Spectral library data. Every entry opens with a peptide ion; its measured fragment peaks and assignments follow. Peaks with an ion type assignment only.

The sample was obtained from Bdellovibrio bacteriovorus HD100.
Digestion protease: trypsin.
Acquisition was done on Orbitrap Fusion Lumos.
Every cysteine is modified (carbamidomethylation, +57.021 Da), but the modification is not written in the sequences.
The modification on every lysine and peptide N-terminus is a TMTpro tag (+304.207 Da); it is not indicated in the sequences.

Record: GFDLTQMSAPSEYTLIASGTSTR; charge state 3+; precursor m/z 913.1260
- 1640.808 ... 92 (y16)
- 1554.781 ... 77 (y15 isotope)
- 1553.777 ... 72 (y15)
- 1482.740 ... 948 (y14)
- 1464.725 ... 83 (y14-H2O)
- 1385.688 ... 133 (y13)
- 1298.656 ... 84 (y12)
- 1255.629 ... 274 (b9)
- 1237.619 ... 210 (b9-H2O)
- 1227.635 ... 41 (a9)
- 1184.592 ... 206 (b8)
- 1169.614 ... 245 (y11)
- 1166.581 ... 139 (b8-H2O)
- 1097.559 ... 174 (b7)
- 1006.551 ... 304 (y10)
- 966.520 ... 441 (b6)
- 948.509 ... 82 (b6-H2O)
- 938.527 ... 54 (a6)
- 905.502 ... 254 (y9)
- 838.462 ... 513 (b5)
- 820.451 ... 259 (b5-H2O)
- 810.464 ... 43 (a5)
- 792.419 ... 498 (y8)
- 737.414 ... 818 (b4)
- 709.420 ... 47 (a4)
- 691.328 ... 75 (int(PSEYTL))
- 679.335 ... 622 (y7)
- 624.331 ... 999 (b3)
- 608.298 ... 381 (y6)
- 578.244 ... 77 (int(PSEYT))
- 521.267 ... 212 (y5)
- 509.303 ... 131 (b2)
- 477.197 ... 89 (int(PSEY))
- 363.198 ... 59 (y3)
- 362.235 ... 45 (b1)
- 314.134 ... 186 (int(PSE))
- 296.123 ... 182 (int(PSE-H2O))
- 230.113 ... 130 (int(TQ))
- 212.103 ... 46 (int(TQ-H2O))
- 185.092 ... 51 (int(PS))
- 175.118 ... 57 (y1)
- 167.081 ... 58 (int(PS-H2O))
Confidence in the match: 0.99

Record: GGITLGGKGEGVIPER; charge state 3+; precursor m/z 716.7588
- 1616.925 ... 185 (y13)
- 1515.881 ... 173 (y12)
- 1402.799 ... 340 (y11)
- 1345.770 ... 94 (y10)
- 894.017 ... 204 (y15²⁺)
- 874.530 ... 555 (b13²⁺)
- 856.454 ... 329 (y8)
- 817.989 ... 700 (b12²⁺)
- 808.967 ... 238 (y13²⁺)
- 768.451 ... 372 (b11²⁺)
- 746.471 ... 221 (b5)
- 739.946 ... 248 (b10²⁺)
- 701.904 ... 268 (y11²⁺)
- 673.390 ... 90 (y10²⁺)
- 670.387 ... 683 (y6)
- 646.909 ... 182 (b8²⁺)
- 633.389 ... 435 (b4)
- 615.376 ... 71 (b4-H2O)
- 532.339 ... 315 (b3)
- 514.297 ... 167 (y4)
- 504.347 ... 145 (a3)
- 419.256 ... 133 (b2)
- 401.214 ... 999 (y3)
- 384.187 ... 387 (y3-NH3)
- 362.235 ... 111 (b1)
- 305.214 ... 220 (intact tag)
Confidence in the match: 0.99

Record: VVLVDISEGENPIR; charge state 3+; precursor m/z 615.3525
- 1228.614 ... 21 (y11)
- 1129.544 ... 178 (y10)
- 1111.539 ... 35 (y10-H2O)
- 1014.518 ... 85 (y9)
- 1012.633 ... 30 (b7-H2O)
- 996.508 ... 21 (y9-H2O)
- 943.614 ... 40 (b6)
- 901.435 ... 895 (y8)
- 884.411 ... 30 (y8-NH3)
- 883.429 ... 53 (y8-H2O)
- 830.530 ... 999 (b5)
- 814.404 ... 346 (y7)
- 796.393 ... 51 (y7-H2O)
- 715.503 ... 186 (b4)
- 685.361 ... 656 (y6)
- 628.341 ... 77 (y5)
- 588.441 ... 22 (a3)
- 503.351 ... 798 (b2)
- 499.298 ... 232 (y4)
- 482.271 ... 49 (y4-NH3)
- 475.356 ... 35 (a2)
- 427.256 ... 22 (int(VLVD))
- 404.282 ... 384 (b1)
- 385.255 ... 200 (y3)
- 376.288 ... 61 (a1)
- 368.228 ... 182 (y3-NH3)
- 328.186 ... 80 (int(LVD))
- 316.150 ... 37 (int(DIS))
- 305.214 ... 65 (intact tag)
- 301.115 ... 24 (int(GEN))
- 298.139 ... 59 (int(DIS-H2O))
- 288.202 ... 172 (y2)
- 271.176 ... 30 (y2-NH3)
- 244.092 ... 30 (int(EN))
- 217.082 ... 60 (int(SE))
- 215.102 ... 85 (int(VD))
- 213.159 ... 36 (int(VL))
- 201.123 ... 109 (int(IS))
- 189.087 ... 48 (int(SE-CO))
- 175.118 ... 96 (y1)
Confidence in the match: 0.99